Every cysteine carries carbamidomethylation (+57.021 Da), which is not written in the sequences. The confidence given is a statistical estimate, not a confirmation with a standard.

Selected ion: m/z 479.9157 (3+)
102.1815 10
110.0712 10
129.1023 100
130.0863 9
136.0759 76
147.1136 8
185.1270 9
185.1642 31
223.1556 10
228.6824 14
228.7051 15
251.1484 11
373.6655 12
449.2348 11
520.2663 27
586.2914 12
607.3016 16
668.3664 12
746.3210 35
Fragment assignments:
147.1136  y_1 +K
449.2348  y_4 +SSQ
520.2663  y_5 +A
607.3016  y_6 +S
668.3664  b_7
129.1023  y_1-H2O
130.0863  y_1-NH3
136.0759  imm. Y
Ranking:
#1 KLPAGSNYSASSQK [0.90]
Modifications: none | Molecular formula: C61H100N18O22 | Share of listed intensity explained: 61% | Protein: Nuclear pore complex protein 5 (npp-5, Q19131) | Species: Caenorhabditis elegans | Precursor neutral mass: 1436.725 Da | Residues whose order the peaks leave open: K1-N7, S11-Q13

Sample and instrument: Sample species: Caenorhabditis elegans. Experimental condition: material: whole animals, neuronal proteins labelled by TurboID; genotype: pan-neuronal pkc-1(A160E) gain of function; pan-neuronal TurboID; time: young adult; extract: streptavidin-enriched proteins, total peptides. Digestion was done with trypsin. The spectra come from Q Exactive HF, and fragmentation was by HCD.